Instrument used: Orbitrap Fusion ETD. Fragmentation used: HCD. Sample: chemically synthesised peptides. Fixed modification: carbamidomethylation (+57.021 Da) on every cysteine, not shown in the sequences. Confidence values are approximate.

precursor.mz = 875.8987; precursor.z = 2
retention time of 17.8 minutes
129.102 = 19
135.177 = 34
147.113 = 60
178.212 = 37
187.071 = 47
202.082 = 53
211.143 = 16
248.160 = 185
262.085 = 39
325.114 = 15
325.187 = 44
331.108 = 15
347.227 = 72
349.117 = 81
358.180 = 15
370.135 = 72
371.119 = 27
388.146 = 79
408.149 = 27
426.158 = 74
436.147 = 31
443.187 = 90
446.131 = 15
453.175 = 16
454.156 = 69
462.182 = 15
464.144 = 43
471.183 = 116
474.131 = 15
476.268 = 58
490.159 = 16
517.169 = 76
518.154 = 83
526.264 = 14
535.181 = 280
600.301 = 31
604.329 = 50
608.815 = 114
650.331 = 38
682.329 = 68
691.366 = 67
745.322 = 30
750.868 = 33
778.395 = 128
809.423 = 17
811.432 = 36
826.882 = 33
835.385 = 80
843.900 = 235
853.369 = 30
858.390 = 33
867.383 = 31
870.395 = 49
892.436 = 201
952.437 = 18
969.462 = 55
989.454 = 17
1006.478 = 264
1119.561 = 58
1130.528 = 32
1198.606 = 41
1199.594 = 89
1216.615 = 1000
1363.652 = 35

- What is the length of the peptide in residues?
  Residue count: 16.

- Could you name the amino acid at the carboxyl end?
  It is lysine (K).

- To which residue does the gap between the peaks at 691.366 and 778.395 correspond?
  Taking the difference yields 87.029, in agreement with serine (S), residue mass 87.032.

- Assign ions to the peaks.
  147.113 → y1
248.160 → y2
347.227 → y3
476.268 → y4
604.329 → y5
691.366 → y6
778.395 → y7
892.436 → y8
1006.478 → y9
1119.561 → y10
1216.615 → y11
608.815 → y11^2
1363.652 → y12
682.329 → y12^2
187.071 → b2
388.146 → b4
535.181 → b5
745.322 → b7
129.102 → y1-H2O
989.454 → y9-NH3
1198.606 → y11-H2O
1199.594 → y11-NH3
600.301 → y11-NH3^2
650.331 → y12-CH4SO^2
370.135 → b4-H2O
371.119 → b4-NH3
471.183 → b5-CH4SO
517.169 → b5-H2O
518.154 → b5-NH3
843.900 → parent-CH4SO^2
867.383 → parent-NH3^2
202.082 → int SN
211.143 → int PL
262.085 → int NM[+15.9949]
325.187 → int PLN
331.108 → int SNM[+15.9949]-H2O
349.117 → int SNM[+15.9949]
358.180 → int M[+15.9949]PL
464.144 → int DSNM[+15.9949]
526.264 → int PLNNS

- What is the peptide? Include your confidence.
  ADSNM[+15.9949]PLNNSSQEVTK
Reliability: confident

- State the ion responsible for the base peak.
  mz=1216.615; ion=y11; description=the last 11 residues (PLNNSSQEVTK), charge 1+

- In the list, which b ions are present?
  b2, b4, b5 and b7.

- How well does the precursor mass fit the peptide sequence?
  Compared with the calculated m/z (875.8992), the error amounts to -0.6 ppm.